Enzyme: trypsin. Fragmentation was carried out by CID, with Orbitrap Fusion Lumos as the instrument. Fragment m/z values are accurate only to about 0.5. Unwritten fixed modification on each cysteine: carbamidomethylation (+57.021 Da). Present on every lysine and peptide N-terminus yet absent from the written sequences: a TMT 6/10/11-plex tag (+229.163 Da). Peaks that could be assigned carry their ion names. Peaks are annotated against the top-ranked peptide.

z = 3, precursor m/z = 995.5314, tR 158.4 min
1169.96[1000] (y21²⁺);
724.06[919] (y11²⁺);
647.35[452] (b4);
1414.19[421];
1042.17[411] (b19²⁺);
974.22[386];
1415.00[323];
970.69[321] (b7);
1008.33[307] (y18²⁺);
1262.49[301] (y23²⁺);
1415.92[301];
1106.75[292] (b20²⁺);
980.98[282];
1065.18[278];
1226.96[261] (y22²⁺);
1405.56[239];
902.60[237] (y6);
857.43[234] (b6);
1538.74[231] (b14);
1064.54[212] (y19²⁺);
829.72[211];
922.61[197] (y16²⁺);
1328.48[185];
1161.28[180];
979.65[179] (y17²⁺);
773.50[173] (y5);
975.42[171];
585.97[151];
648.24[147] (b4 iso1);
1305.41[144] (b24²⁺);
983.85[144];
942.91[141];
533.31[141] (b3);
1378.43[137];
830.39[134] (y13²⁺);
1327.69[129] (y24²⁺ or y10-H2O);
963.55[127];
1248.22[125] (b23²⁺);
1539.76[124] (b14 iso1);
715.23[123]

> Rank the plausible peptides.
  TMANPIIGNGGAPDTTARDELGLNK: very high

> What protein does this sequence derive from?
Carbamoyl-phosphate synthase [ammonia], mitochondrial (Cps1, P07756), residues 95 to 119.